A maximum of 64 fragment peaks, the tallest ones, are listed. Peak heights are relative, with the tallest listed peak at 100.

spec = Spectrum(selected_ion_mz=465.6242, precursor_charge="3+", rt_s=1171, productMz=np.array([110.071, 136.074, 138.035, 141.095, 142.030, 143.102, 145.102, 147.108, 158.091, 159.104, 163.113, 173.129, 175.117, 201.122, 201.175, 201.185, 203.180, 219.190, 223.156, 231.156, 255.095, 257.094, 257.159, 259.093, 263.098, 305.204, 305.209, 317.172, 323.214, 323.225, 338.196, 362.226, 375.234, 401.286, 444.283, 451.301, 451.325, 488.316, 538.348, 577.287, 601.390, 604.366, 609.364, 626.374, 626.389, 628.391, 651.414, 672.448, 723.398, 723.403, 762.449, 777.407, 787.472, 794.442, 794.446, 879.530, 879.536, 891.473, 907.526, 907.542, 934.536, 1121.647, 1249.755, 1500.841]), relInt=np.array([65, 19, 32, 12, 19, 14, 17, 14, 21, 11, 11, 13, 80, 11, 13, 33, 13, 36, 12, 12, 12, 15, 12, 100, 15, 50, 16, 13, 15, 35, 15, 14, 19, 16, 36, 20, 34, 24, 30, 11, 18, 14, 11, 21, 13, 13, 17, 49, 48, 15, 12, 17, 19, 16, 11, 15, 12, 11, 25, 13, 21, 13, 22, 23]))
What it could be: {"[iTRAQ8plex]-RFDALITVR": "99%"}
Modified residues: an iTRAQ 8-plex tag on the N-terminus
Calculated monoisotopic mass: 1393.8348 Da
Precursor mass error: +11.4 ppm
Bonds covered: 8 of 8
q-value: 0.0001
Order not fixed by the main ion series: none
Peaks accounted for:
ion	m/z
y1	175.12
y6	672.45
b5	907.53
y4	488.32
y1-NH3	158.09
y8	934.54
y3	375.23
y7	787.47
y5	601.39
b4-NH3	777.41
cleaved tag	305.21
b3	723.40
a5	879.53
b7	1121.65
y2-NH3	257.16
b1(2+)	231.16
b4	794.45

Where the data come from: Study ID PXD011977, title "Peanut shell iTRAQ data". The sample was taken from Arachis hypogaea. Sample conditions: run type: fraction series; material: shell; extract: high-pH reversed-phase peptide fraction; itraq channels: mixed treatment conditions. Cleavage enzyme: trypsin. Recorded on TripleTOF 5600.